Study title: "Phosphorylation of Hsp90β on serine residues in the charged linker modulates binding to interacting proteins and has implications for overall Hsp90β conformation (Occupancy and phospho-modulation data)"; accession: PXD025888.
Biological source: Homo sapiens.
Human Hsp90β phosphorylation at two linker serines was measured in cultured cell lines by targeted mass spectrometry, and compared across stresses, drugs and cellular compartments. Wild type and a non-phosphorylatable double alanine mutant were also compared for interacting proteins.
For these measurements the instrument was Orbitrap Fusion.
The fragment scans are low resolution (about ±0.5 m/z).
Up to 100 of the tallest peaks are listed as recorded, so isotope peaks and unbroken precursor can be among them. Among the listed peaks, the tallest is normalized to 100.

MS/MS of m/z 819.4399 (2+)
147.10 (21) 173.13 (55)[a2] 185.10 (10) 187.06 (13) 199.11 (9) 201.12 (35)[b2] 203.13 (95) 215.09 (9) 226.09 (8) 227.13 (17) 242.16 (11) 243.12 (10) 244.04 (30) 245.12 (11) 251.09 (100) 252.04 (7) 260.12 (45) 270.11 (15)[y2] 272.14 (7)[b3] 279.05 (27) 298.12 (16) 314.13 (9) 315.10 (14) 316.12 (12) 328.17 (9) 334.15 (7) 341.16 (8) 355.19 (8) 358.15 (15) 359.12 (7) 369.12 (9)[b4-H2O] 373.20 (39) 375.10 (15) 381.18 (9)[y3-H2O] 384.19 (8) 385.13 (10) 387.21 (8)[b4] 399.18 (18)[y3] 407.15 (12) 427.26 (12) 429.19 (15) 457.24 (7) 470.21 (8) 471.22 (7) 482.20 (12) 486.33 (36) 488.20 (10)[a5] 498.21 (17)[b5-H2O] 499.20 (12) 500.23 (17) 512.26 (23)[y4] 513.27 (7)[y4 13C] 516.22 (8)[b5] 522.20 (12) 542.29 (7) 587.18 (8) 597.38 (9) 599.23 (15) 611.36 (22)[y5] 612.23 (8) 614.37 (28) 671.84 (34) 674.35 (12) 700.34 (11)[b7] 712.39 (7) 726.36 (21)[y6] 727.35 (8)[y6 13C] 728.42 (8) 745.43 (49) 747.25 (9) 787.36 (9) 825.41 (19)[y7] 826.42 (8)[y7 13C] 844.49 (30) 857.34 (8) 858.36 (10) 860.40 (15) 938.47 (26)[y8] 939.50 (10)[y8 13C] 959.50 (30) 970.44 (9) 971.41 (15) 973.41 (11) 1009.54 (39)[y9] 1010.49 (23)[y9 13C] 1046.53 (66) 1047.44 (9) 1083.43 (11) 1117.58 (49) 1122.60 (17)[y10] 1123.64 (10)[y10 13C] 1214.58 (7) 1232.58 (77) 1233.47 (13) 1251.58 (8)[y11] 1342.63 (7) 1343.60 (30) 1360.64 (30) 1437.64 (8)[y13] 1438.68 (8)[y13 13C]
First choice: SLADELALVDVLEDK[Label:13C(6)15N(2)], probability 0.99
Elemental formula: C65[13C]6H120N14[15N]2O27
Precursor error: +0.1 ppm
Explained intensity: 25%
Cleavages seen: 12 of 14
Neutral mass: 1636.865 Da